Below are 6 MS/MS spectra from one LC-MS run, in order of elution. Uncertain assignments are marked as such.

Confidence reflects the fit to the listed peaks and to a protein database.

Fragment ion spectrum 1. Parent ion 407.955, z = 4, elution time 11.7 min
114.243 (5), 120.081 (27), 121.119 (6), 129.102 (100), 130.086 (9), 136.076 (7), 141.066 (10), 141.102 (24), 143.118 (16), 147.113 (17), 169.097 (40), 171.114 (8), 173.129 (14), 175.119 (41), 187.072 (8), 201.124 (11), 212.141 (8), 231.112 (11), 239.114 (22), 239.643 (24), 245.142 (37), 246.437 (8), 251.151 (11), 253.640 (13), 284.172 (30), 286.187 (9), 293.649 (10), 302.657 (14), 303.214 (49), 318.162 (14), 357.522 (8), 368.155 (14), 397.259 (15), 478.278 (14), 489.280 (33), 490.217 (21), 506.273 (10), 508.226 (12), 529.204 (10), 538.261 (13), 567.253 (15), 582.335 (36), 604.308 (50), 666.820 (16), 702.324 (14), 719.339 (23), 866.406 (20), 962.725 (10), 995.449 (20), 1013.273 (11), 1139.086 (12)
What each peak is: y1 +R 175.119, y2 +K 303.214, y4 +GE 489.280, y4++ 245.142, y5 +N[Deamidated] 604.308, y5++ 302.657, y6 +D 719.339, y7 +F 866.406, y8 +E 995.449, y11++ +VTH 666.820, y12++ +A 702.324, y2-NH3 286.187, y5-H2O++ 293.649, internal THE 368.155, internal PAVTH 506.273, internal HEFD 529.204, immonium F 120.081
First choice: KPAVTHEFDN[Deamidated]GEKR, secure

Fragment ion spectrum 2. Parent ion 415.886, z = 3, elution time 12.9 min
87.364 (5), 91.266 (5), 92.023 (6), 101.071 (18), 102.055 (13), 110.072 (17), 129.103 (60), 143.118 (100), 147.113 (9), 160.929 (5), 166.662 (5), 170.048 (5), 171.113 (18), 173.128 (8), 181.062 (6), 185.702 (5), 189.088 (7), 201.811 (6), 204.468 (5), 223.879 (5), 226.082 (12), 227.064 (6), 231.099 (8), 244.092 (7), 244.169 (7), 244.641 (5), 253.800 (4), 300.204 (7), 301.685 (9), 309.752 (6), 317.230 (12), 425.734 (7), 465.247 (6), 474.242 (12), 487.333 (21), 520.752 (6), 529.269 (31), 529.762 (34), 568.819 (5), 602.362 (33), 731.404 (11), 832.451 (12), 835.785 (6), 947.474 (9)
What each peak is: y2 +K[Methyl]R 317.230, y4 +AV 487.333, y4++ 244.169, y5 +D 602.362, y5++ 301.685, y6 +E 731.404, y7 +T 832.451, y8 +D 947.474, y8++ 474.242, b2 +AV 171.113, y2-NH3 300.204, y9-H2O++ 529.269, y9-NH3++ 529.762, a2 143.118, internal TE 231.099, internal QD 244.092, immonium Q 101.071, immonium E 102.055
First choice: AVQDTEDAVK[Methyl]R, favoured; or AVQDTEDAVKR[Methyl], outside chance
Localization is not certain.

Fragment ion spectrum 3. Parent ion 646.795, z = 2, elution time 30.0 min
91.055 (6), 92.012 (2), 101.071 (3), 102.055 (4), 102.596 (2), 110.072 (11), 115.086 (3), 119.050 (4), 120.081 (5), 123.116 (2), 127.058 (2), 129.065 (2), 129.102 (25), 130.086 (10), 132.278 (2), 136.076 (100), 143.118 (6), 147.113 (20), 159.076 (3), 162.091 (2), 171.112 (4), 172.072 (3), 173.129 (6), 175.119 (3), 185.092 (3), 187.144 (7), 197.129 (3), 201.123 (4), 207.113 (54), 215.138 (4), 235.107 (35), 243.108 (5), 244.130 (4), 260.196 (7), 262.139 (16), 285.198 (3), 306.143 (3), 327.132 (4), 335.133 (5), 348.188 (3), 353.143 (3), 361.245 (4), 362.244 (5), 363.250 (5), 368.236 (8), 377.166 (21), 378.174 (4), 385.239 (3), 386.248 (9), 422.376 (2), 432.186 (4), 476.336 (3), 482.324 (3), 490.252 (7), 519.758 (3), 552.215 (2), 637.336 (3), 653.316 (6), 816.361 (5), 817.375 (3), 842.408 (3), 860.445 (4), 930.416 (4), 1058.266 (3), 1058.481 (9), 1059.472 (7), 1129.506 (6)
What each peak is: y1 +K 147.113, y2 +D 262.139, y3 +N[Deamidated] 377.166, y4 +I 490.252, y5 +Y 653.316, y6 +Y 816.361, y7 +N 930.416, y9 +AG 1058.481, y10 +A 1129.506, b2 +YA 235.107, b3 +A 306.143, y1-H2O 129.102, y1-NH3 130.086, y2-H2O 244.130, a2 207.113, internal AG-CO 101.071, internal AG 129.065, internal GN 172.072, internal AGN 243.108, internal YY 327.132, internal GNY 335.133, immonium Y 136.076
First choice: YAAGNYYIN[Deamidated]DK, secure

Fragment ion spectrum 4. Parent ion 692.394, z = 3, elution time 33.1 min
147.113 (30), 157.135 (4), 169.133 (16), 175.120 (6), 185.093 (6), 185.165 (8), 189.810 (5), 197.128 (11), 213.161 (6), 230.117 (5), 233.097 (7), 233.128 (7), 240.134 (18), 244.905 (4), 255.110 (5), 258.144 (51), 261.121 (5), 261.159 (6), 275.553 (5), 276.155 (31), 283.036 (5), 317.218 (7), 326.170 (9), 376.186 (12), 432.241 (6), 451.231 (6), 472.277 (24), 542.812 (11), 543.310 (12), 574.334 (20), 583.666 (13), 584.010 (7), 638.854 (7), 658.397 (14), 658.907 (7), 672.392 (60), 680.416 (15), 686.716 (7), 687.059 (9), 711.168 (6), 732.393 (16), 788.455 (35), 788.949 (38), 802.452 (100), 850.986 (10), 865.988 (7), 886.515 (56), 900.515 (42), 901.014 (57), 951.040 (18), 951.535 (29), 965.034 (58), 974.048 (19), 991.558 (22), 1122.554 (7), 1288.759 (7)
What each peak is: y1 +K 147.113, y2 +E 276.155, y4 +PV 472.277, y6 +PY 732.393, y16++ 974.048, b11++ 672.392, b13++ +PY 802.452, b14++ +P 850.986, b15++ +V 900.515, b16++ +E 965.034, y2-H2O 258.144, precursor-NH3+++ 686.716, internal PV-CO 169.133, internal IV-CO 185.165, internal PV 197.128, internal IV 213.161, internal PY-CO 233.128, internal PY 261.121, internal PVE 326.170, b15++ isotope 901.014
First choice: KIVERPVHIDRPYPVEK, uncertain

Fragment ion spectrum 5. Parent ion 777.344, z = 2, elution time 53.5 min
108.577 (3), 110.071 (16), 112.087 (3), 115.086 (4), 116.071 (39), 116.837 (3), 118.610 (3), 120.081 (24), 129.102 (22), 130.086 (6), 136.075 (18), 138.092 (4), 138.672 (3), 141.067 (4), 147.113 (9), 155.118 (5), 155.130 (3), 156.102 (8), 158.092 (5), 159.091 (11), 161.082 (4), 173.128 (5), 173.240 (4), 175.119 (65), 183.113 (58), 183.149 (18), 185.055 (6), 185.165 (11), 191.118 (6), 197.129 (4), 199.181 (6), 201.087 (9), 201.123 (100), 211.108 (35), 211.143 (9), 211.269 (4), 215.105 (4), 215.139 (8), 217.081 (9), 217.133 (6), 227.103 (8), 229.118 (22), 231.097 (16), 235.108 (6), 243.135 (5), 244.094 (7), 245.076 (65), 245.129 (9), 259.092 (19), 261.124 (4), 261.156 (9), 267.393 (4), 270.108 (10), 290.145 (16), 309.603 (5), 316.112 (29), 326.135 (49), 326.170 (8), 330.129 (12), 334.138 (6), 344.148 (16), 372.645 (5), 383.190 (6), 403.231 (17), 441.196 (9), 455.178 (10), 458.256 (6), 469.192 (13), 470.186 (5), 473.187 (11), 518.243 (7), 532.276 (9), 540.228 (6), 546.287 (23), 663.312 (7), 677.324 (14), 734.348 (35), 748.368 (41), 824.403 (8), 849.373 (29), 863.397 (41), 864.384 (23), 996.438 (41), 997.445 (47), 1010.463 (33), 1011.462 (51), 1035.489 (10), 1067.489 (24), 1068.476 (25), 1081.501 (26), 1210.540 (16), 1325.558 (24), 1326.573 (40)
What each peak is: y1 +R 175.119, y2 +D 290.145, y3 +I 403.231, y4 +E[Methyl] 546.287, y5 +M 677.324, y6 +A 748.368, y7 +D 863.397, y8 +F 1010.463, y9 +A 1081.501, y10 +E 1210.540, y11 +D 1325.558, b2 +EV 229.118, b3 +D 344.148, b4 +E 473.187, y1-NH3 158.092, b2-H2O 211.108, b3-H2O 326.135, b4-H2O 455.178, a2 201.123, internal DEA 316.112, internal AFD 334.138, immonium R-NH3 112.087, immonium F 120.081
First choice: EVDEAFDAME[Methyl]IDR, favoured; or EVDE[Methyl]AFDAMEIDR, outside chance
Localization is not certain.

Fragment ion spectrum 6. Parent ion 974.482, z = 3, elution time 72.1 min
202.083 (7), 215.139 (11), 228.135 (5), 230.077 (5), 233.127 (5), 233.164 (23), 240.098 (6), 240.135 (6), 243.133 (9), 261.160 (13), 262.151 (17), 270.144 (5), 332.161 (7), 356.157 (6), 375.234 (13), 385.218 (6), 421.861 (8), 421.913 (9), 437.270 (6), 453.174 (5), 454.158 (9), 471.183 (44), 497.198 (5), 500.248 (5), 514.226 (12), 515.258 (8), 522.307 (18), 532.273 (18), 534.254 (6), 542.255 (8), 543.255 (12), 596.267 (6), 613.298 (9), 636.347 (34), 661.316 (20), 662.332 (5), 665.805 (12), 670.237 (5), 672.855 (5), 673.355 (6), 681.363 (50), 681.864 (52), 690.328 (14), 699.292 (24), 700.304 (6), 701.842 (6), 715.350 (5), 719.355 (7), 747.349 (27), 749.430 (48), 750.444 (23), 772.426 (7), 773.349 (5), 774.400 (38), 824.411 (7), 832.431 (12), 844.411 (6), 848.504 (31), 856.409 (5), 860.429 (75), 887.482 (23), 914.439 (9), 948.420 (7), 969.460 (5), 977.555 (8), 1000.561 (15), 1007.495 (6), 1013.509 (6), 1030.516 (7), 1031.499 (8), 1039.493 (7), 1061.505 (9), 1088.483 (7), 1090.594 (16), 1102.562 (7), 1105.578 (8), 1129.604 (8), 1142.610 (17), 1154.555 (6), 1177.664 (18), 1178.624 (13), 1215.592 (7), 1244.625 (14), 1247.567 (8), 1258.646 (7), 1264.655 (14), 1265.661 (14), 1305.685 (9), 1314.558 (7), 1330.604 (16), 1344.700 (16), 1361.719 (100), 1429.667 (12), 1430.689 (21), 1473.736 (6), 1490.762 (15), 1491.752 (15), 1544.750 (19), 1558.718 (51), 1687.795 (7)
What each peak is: y2 +SR 262.151, y3 +L 375.234, y4 +F 522.307, y5 +N 636.347, y6 +L 749.430, y7 +V 848.504, y9 +NQ 1090.594, y11 +SS 1264.655, y12 +P 1361.719, y12++ 681.363, y13 +E 1490.762, y19++ 1030.516, b2 +IE 243.133, b4 +YH 543.255, b5 +F 690.328, b6 +G 747.349, b7 +L 860.429, b11 1215.592, b12 +D 1330.604, b12++ 665.805, b13 +V 1429.667, b13++ 715.350, b14 +E 1558.718, y12-NH3 1344.700, y12-NH3++ 672.855, y13-NH3 1473.736, y15-NH3 1687.795, y15-NH3++ 844.411, a2 215.139, a4 515.258, a5 662.332, a6 719.355, a7 832.431, internal SN 202.083, internal QV 228.135, internal ND 230.077, internal FL-CO 233.164, internal FL 261.160, internal PGSN 356.157, internal PGSND 471.183, internal PSSNQ 514.226, internal PSSNQV 613.298, y12-NH3++ isotope 673.355, y12++ isotope 681.864, y11 isotope 1265.661
First choice: IEYHFGLPGSNDVEPSSNQVLNFLSR at M+2, secure

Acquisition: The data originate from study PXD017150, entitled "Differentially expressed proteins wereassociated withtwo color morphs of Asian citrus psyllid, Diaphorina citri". Species of origin: Diaphorina citri. The study compares protein profiles of blue and non-blue (gray and yellow) color morphs of the Asian citrus psyllid, which differ in flight capacity and in how efficiently they transmit the Huanglongbing-associated bacterium. It also asks how infection with that bacterium changes the abundance of immunity-related proteins in each morph. For digestion, trypsin was used. The spectra were recorded on Q Exactive.